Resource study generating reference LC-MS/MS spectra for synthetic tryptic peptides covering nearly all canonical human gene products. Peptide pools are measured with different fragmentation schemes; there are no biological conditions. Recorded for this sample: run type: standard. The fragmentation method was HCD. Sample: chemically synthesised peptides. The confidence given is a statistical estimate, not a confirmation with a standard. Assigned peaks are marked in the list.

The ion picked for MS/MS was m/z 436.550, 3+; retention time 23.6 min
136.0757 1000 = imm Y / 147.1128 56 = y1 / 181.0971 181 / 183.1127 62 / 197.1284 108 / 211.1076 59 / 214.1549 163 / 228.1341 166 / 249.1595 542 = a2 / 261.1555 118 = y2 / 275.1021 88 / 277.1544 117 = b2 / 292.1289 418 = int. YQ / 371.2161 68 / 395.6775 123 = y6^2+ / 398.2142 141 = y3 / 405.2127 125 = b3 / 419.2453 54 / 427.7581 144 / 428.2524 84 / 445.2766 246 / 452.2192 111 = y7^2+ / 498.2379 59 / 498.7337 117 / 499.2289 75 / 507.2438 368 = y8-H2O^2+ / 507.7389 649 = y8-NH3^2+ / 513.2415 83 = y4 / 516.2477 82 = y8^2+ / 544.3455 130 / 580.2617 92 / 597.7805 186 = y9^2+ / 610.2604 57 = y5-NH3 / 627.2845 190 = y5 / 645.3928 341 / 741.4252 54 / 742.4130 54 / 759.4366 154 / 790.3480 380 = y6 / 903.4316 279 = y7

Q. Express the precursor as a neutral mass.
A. It comes to 1306.628 Da, via (m/z − 1.00728) × 3.

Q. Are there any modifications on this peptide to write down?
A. No modifications to list.

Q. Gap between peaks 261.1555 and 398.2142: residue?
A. Spacing 137.0587 -> histidine (H), residue mass 137.0589.

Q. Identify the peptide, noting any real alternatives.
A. IYQIYNDHNK 0.99

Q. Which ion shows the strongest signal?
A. m/z: 136.0757 | Ion: imm Y | Description: the immonium ion of tyrosine